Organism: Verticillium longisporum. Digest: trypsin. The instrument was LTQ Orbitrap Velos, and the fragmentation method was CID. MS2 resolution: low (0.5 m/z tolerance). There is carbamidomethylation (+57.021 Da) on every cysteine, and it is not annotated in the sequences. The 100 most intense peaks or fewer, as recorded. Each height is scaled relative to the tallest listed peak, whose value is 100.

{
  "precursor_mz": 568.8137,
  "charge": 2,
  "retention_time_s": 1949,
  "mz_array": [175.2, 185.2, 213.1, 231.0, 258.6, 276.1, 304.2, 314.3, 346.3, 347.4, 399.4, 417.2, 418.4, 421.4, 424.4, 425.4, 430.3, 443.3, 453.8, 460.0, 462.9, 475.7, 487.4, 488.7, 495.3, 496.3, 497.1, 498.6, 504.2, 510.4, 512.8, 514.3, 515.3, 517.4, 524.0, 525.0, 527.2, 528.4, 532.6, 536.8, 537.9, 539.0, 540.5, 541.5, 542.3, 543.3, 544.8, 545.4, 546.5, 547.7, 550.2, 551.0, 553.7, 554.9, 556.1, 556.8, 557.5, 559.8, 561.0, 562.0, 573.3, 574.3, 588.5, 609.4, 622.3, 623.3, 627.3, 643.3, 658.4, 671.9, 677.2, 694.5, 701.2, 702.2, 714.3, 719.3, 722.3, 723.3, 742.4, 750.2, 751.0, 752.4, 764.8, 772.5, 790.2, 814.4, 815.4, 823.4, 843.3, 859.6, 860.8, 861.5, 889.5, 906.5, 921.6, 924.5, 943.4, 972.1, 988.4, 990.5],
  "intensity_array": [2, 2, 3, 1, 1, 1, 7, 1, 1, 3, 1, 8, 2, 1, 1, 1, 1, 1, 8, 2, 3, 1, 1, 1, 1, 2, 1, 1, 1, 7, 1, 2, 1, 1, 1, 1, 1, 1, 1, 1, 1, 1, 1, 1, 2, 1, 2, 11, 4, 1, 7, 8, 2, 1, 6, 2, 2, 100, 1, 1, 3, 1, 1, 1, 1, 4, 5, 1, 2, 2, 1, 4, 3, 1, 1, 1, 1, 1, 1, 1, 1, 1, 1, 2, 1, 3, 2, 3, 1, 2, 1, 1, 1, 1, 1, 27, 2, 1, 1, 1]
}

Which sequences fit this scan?
VLTEALYAEK
Conf.: 99%

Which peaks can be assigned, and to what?
213.1 → b2
462.9 → y8^2
510.4 → y4
559.8 → p-18^2
623.3 → y5
627.3 → b6
694.5 → y6
772.5 → b7-18
823.4 → y7
924.5 → y8